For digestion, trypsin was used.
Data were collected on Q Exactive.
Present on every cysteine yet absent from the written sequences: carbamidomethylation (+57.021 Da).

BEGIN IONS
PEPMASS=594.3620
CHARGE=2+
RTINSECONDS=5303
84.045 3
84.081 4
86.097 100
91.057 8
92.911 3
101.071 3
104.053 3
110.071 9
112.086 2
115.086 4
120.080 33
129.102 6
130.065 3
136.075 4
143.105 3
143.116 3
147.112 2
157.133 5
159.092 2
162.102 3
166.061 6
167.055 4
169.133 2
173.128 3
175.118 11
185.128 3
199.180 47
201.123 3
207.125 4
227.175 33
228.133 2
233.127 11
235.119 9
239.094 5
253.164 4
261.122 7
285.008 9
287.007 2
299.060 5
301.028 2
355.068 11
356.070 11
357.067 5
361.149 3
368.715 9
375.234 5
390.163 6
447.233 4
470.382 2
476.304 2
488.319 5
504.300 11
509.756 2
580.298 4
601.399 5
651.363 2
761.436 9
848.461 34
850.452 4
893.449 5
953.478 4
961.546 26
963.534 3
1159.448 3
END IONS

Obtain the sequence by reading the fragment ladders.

For precursor m/z 594.3620 and charge 2+: neutral mass 1186.709 Da.

From a start of water plus a proton (19.018), the y ions read from the C-terminal end:
y1 175.118: +156.100 = R
y3 375.234: +200.116 = a gap that fits L/I + S, or T + V (order open)
y4 488.319: +113.085 = L/I
y5 601.399: +113.080 = L/I
y6 761.436: +160.037 = C(+57.02)
y7 848.461: +87.025 = S
y8 961.546: +113.085 = L/I
From the final y ion to the full peptide (MH+): 226.17 = maybe L/I + L/I

What the steps support is <226.17>LSCLL<200.116>R; they leave the rest open. L stands for leucine or isoleucine, which have the same mass.

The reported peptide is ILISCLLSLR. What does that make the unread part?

226.17 = IL (calculated 226.168)
200.116 = SL (calculated 200.116)
Peptide mass: 1186.711 Da (calculated).

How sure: confident
Fragment annotation: 86.097 [L/I immonium]; 112.086 [R-NH3 immonium]; 173.128 [int(IS-CO)]; 175.118 [y1+]; 199.180 [a2+]; 201.123 [int(IS)]; 227.175 [b2+]; 375.234 [y3+]; 488.319 [y4+]; 601.399 [y5+]; 761.436 [y6+]; 848.461 [y7+]; 961.546 [y8+]